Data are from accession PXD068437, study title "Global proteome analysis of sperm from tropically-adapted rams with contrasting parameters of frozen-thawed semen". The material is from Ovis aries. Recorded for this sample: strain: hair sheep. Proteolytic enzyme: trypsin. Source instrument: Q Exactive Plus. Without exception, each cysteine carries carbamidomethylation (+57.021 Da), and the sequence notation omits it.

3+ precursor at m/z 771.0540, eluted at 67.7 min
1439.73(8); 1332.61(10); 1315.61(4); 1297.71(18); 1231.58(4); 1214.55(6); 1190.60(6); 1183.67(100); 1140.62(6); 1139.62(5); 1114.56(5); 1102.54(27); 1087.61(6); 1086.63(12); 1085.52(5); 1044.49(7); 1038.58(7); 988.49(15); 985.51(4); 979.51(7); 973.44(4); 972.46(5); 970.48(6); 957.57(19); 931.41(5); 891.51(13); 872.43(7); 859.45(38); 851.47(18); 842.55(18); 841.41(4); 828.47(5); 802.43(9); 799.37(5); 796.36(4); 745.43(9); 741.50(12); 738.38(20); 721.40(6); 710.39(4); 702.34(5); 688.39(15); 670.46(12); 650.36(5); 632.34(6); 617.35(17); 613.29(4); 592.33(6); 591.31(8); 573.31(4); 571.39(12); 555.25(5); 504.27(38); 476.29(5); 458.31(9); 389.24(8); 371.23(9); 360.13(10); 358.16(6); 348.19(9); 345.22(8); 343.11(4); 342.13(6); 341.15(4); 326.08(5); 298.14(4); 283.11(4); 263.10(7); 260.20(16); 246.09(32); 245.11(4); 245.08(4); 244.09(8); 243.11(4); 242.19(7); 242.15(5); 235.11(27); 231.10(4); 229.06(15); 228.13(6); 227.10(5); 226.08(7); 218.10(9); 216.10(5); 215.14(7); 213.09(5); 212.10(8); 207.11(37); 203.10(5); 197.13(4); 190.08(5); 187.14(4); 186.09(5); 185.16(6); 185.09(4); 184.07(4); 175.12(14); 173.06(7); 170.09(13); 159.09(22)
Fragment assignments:
260.20 → y2 +LK
389.24 → y3 +E
504.27 → y4 +D
617.35 → y5 +I
688.39 → y6 +A
802.43 → y7 +N
859.45 → y8 +G
988.49 → y9 +E
1102.54 → y10 +N
1231.58 → y11 +E
1332.61 → y12 +T
235.11 → b2 +AY
348.19 → b3 +L
476.29 → b4 +K
591.31 → b5 +D
738.38 → b6 +F
851.47 → b7 +L
979.51 → b8 +Q
242.19 → y2-H2O
371.23 → y3-H2O
970.48 → y9-H2O
1085.52 → y10-NH3
1214.55 → y11-NH3
1315.61 → y12-NH3
573.31 → b5-H2O
207.11 → a2
710.39 → a6
243.11 → int(GNA)
358.16 → int(IDE)
Peptide call: AYLKDFLQTENEGNAIDELK
Match probability: 99%
Formula: C102H159N25O36
Precursor mass error: +1.0 ppm
Cleavages seen: 17 of 19
Source protein: Uncharacterized protein (JEQ12_011130, A0A6P3EQJ2)
Location: 45-64
Observed mass: 2310.140 Da
Order not shown by the fragments: A1-Y2, L19-K20